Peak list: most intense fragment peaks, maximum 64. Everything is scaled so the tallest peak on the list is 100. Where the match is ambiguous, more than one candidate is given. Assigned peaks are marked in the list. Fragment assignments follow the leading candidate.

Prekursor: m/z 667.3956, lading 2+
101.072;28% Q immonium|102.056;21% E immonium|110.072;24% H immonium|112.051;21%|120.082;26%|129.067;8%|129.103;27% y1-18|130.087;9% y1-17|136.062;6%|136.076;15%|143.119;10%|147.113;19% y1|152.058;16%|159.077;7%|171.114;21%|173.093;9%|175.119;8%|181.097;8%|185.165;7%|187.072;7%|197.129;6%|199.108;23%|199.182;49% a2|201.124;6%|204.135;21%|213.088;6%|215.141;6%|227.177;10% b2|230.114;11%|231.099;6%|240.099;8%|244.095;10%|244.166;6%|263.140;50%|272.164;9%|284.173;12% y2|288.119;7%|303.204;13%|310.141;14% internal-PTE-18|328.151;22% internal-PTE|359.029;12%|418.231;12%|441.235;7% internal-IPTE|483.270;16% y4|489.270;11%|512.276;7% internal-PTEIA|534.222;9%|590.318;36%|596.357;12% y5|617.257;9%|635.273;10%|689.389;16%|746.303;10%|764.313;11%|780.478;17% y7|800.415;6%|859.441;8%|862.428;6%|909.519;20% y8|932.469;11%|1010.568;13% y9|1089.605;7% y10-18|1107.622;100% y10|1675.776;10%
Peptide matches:
  LIPTEIALAQHK - 99%
Calculated mass: 1332.7765 Da; Error: +0.1 ppm; Intensity explained: 45%; Backbone bonds with an ion: 8 of 11; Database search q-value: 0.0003; Source protein: Bile salt-activated lipase (Cel, Q64285); Position in protein: 414-425; Order taken from the database: I6-A7, A9-Q10

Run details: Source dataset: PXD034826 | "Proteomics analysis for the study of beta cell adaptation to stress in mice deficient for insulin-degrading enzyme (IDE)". The sample under study is from Mus musculus. Conditions of this sample: strain: NOD; material: pancreatic islets. Protease: trypsin. Mass spectrometer used: timsTOF. Charge deconvolution was applied to those fragments whose charge was readable.